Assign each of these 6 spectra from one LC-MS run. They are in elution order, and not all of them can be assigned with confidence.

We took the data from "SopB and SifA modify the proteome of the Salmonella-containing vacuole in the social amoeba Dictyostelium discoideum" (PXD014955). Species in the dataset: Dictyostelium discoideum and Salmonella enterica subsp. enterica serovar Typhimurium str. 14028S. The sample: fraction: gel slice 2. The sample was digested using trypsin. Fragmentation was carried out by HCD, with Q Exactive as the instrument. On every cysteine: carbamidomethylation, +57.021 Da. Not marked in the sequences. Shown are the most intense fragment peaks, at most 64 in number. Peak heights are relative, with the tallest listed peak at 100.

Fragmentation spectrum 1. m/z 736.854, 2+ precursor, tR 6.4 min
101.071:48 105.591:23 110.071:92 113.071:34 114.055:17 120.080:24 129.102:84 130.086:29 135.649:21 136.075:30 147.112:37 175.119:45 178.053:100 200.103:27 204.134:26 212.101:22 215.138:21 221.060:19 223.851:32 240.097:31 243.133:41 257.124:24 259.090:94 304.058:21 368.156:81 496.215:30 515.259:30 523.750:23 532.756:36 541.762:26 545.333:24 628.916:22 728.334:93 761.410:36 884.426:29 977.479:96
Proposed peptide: [Gln->pyro-Glu]-QQQQSETDRLEK, moderate
Marked peaks: 147.112 y1, 545.333 y4, 761.410 y6, 977.479 y8, 240.097 b2, 368.156 b3, 496.215 b4, 129.102 y1-H2O, 130.086 y1-NH3, 212.101 a2, 728.334 precursor-NH3 2+, 101.071 Imm-Q

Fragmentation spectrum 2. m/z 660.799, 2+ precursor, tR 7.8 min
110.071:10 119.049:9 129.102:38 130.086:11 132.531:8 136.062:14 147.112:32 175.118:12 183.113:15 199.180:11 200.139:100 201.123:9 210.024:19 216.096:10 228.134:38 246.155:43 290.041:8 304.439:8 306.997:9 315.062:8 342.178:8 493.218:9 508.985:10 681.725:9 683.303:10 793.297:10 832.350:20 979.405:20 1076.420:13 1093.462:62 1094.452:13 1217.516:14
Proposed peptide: NLNFNNNEDAR, high
Molecular formula: C53H81N19O21
Calculated monoisotopic mass: 1319.5854 Da
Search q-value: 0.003
Marked peaks: 175.118 y1, 246.155 y2, 832.350 y7, 1093.462 y9, 228.134 b2, 342.178 b3, 200.139 a2

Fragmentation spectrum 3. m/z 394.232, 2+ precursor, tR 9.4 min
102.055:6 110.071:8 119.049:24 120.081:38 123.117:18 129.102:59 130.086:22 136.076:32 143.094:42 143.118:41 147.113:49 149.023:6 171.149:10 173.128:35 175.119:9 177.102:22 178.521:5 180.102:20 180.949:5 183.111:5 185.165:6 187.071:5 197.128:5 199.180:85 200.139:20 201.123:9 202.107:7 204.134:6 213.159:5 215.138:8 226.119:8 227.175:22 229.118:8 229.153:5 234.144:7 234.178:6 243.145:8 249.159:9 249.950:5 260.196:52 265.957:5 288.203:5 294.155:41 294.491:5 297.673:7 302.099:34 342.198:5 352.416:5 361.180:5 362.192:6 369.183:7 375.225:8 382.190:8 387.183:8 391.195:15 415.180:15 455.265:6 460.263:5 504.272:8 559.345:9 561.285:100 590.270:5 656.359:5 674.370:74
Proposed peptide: ILGEDLK, high
Molecular formula: C35H62N8O12
Calculated monoisotopic mass: 786.4487 Da
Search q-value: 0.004
Marked peaks: 147.113 y1, 260.196 y2, 375.225 y3, 504.272 y4, 561.285 y5, 674.370 y6, 227.175 b2, 129.102 y1-H2O, 130.086 y1-NH3, 656.359 y6-H2O, 199.180 a2, 302.099 int. GED, 415.180 int. LGED, 102.055 Imm-E

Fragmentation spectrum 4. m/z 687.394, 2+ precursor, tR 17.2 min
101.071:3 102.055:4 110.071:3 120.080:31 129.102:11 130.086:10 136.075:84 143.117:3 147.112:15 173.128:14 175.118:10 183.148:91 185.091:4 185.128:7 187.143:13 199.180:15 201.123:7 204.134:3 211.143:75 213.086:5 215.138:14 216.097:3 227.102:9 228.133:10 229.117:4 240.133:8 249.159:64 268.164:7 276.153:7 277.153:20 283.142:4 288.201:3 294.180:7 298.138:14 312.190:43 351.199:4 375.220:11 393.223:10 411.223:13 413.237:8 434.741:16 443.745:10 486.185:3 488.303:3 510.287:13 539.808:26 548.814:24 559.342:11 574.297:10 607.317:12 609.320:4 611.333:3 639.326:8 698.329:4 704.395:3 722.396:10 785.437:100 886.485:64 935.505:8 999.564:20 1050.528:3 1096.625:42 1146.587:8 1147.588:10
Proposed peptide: no reliable match

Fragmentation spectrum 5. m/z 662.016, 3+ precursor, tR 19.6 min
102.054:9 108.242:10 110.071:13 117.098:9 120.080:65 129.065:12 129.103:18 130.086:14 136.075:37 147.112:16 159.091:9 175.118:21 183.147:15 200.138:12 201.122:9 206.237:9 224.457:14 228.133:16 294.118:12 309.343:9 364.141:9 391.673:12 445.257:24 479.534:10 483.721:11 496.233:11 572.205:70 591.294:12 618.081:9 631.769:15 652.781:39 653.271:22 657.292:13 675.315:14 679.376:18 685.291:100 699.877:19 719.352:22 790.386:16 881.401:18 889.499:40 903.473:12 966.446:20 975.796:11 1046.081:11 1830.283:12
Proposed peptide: unidentified

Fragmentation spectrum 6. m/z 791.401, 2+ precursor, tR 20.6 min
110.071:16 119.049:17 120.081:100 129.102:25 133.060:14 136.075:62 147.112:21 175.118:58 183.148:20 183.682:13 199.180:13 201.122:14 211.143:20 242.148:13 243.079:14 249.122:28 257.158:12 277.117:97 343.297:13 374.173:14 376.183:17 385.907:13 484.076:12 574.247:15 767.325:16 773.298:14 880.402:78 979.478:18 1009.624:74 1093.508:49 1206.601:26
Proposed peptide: FEVLNVLEFNSDR, high
Molecular formula: C71H108N18O23
Calculated monoisotopic mass: 1580.7835 Da
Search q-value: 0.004
Marked peaks: 175.118 y1, 767.325 y6, 880.402 y7, 979.478 y8, 1093.508 y9, 1206.601 y10, 277.117 b2, 376.183 b3, 249.122 a2, 120.081 Imm-F